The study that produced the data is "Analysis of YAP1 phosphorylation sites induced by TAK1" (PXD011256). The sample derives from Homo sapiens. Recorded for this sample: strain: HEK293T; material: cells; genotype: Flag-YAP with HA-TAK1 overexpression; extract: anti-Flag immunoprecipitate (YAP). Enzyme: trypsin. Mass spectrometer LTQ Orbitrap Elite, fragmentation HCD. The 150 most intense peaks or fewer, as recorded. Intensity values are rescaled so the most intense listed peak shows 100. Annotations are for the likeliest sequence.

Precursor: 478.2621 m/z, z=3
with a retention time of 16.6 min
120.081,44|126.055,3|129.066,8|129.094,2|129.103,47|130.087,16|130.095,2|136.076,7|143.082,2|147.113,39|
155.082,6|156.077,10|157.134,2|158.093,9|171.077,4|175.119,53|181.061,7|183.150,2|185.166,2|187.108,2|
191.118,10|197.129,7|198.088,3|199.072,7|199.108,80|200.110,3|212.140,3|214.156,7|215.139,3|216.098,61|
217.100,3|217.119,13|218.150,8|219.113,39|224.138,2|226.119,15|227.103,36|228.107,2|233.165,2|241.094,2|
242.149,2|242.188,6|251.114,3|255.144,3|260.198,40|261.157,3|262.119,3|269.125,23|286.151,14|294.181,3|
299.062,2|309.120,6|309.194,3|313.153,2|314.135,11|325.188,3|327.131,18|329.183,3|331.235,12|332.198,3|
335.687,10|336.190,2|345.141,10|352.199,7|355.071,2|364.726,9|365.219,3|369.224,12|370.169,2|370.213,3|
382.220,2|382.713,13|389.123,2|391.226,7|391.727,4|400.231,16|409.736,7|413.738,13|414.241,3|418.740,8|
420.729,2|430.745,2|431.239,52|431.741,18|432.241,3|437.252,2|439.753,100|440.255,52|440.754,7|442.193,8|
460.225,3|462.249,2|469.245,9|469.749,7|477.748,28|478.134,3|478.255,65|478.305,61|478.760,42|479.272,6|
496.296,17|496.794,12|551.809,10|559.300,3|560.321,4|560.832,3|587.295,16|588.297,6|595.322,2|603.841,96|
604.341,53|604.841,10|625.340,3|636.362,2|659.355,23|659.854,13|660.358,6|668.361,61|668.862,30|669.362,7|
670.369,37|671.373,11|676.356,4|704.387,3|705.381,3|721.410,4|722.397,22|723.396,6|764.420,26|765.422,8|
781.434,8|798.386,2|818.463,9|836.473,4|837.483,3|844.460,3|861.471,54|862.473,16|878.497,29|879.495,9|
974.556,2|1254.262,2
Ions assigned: 175.119 [y1 +R] | 400.231 [y3 +PQ] | 391.226 [y6++ +PQR] | 878.497 [y7 +P] | 439.753 [y7++] | 496.296 [y8++ +I] | 560.321 [y9++ +Q] | 603.841 [y10++ +S] | 668.361 [y11++ +E] | 227.103 [b2 +PE] | 314.135 [b3 +S] | 442.193 [b4 +Q] | 158.093 [y1-NH3] | 286.151 [y2-NH3] | 382.220 [y3-H2O] | 764.420 [y6-NH3] | 382.713 [y6-NH3++] | 861.471 [y7-NH3] | 431.239 [y7-NH3++] | 974.556 [y8-NH3] | 551.809 [y9-NH3++] | 595.322 [y10-NH3++] | 659.355 [y11-H2O++] | 199.108 [a2] | 198.088 [int SQ-H2O] | 214.156 [int QI-CO] | 216.098 [int SQ] | 226.119 [int PQ] | 242.149 [int QI] | 327.131 [int ESQ-H2O] | 329.183 [int SQI] | 345.141 [int ESQ] | 479.272 [int PPQR] | 704.387 [int PPQRPQ] | 200.110 [a2 M+1] | 217.100 [int SQ M+1] | 228.107 [b2 M+1] | 391.727 [y6++ M+1] | 431.741 [y7-NH3++ M+1] | 432.241 [y7-NH3++ M+2] | 440.255 [y7++ M+1] | 440.754 [y7++ M+2] | 496.794 [y8++ M+1] | 604.341 [y10++ M+1] | 604.841 [y10++ M+2] | 659.854 [y11-H2O++ M+1] | 660.358 [y11-H2O++ M+2] | 668.862 [y11++ M+1] | 669.362 [y11++ M+2] | 765.422 [y6-NH3 M+1] | 862.473 [y7-NH3 M+1] | 879.495 [y7 M+1]
Call: PESQIPPQRPQR
Est. probability: 0.99
Not ruled out: -
Formula: C61H101N21O19; Calculated monoisotopic mass: 1431.7583 Da; Precursor error: +4.3 ppm; Protein's organism: Homo sapiens; Measured neutral mass: 1431.764 Da; Stretches of unproven order: P7-R9, P10-Q11